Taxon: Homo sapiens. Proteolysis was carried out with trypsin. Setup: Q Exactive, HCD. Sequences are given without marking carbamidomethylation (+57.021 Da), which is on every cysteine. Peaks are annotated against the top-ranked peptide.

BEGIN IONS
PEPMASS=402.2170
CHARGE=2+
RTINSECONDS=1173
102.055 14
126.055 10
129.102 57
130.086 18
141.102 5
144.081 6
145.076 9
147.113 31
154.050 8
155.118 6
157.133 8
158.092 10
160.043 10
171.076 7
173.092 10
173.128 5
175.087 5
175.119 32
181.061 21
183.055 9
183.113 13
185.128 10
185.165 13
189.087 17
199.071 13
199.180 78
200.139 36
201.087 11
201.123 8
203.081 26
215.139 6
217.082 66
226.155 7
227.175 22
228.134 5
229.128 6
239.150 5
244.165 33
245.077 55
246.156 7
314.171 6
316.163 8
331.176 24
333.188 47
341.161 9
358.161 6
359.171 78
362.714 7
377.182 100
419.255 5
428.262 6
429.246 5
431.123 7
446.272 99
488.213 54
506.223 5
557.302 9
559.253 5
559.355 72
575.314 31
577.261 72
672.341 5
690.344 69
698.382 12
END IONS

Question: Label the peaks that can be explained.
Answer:
102.055  imm E
158.092  y1-NH3
175.119  y1
217.082  a2
229.128  y2-NH3
245.077  b2
246.156  y2
316.163  y3-NH3
333.188  y3
358.161  b3
428.262  y4-H2O
429.246  y4-NH3
446.272  y4
559.355  y5

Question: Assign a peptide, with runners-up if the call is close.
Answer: DELLSAR
Match probability: 0.99
Could also be: none found